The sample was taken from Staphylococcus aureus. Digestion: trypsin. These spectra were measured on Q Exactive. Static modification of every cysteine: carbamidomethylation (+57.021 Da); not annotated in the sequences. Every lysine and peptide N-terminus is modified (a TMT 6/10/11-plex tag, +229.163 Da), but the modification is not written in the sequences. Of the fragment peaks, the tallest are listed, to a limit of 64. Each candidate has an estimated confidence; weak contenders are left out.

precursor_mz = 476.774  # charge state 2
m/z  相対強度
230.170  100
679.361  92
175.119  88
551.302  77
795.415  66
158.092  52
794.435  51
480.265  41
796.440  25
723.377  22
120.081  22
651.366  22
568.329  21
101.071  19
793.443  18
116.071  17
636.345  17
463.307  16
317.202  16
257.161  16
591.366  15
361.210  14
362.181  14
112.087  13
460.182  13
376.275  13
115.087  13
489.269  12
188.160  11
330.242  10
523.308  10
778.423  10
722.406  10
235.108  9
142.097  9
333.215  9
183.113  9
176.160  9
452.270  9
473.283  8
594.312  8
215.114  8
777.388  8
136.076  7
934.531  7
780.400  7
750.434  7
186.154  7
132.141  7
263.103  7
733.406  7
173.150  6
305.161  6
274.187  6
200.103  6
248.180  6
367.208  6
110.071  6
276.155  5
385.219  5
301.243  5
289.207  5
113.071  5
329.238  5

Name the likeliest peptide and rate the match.
AYSGAVR, probability 85%

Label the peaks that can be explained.
175.12 = y1; 274.19 = y2; 551.30 = b3; 679.36 = b5; 778.42 = b6; 158.09 = y1-NH3; 257.16 = y2-NH3; 385.22 = y4-NH3; 523.31 = a3; 651.37 = a5; 750.43 = a6; 112.09 = imm R-NH3; 136.08 = imm Y; 230.17 = whole tag

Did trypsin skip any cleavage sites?
Zero.